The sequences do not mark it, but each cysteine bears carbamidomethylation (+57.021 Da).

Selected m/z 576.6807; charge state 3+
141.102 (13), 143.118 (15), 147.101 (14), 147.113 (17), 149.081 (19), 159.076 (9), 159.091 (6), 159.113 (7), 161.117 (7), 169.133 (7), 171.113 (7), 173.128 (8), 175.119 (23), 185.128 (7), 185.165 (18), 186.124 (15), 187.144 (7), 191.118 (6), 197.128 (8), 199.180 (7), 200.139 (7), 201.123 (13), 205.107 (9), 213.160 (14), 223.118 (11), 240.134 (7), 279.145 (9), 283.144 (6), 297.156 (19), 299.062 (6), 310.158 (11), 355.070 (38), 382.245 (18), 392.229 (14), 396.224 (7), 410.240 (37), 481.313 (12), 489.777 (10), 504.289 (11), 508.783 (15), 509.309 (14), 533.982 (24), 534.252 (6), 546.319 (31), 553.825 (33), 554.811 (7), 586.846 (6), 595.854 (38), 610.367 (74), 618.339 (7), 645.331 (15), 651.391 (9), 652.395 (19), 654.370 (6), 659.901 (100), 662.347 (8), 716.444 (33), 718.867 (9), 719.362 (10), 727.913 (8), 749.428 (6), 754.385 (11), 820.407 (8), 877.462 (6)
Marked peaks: 659.901 is y12(2+) | 610.367 is y11(2+) | 410.240 is b4 | 553.825 is y10(2+) | 716.444 is y13(2+) | 297.156 is b3 | 149.081 is b3(2+) | 185.165 is IV-CO internal | 382.245 is a4 | 147.113 is y1 | 186.124 is GK internal | 509.309 is b5 | 392.229 is b4-H2O | 213.160 is IV internal | 201.123 is LS internal | 481.313 is a5 | 504.289 is y9(2+) | 651.391 is y12-NH3(2+) | 279.145 is b3-H2O | 173.128 is LS-CO internal | 877.462 is y8-NH3
Interpretation: [-17.0265]-QGKIVIVLSGRYAGRK (probable)
Modified residues: cyclisation to pyroglutamate on the N-terminus
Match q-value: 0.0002
Species: Drosophila melanogaster
Measured neutral mass: 1727.020 Da

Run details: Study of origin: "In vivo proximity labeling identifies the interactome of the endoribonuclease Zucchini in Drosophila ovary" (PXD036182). The sample was taken from Drosophila melanogaster. Sample details: material: ovary; genotype: transgenic Zucchini-TurboID; treatment: bait: Zucchini-TurboID; extract: streptavidin-enriched biotinylated peptides. The proteins had been digested by trypsin. Tandem mass spectra were obtained on Orbitrap Eclipse by means of HCD fragmentation.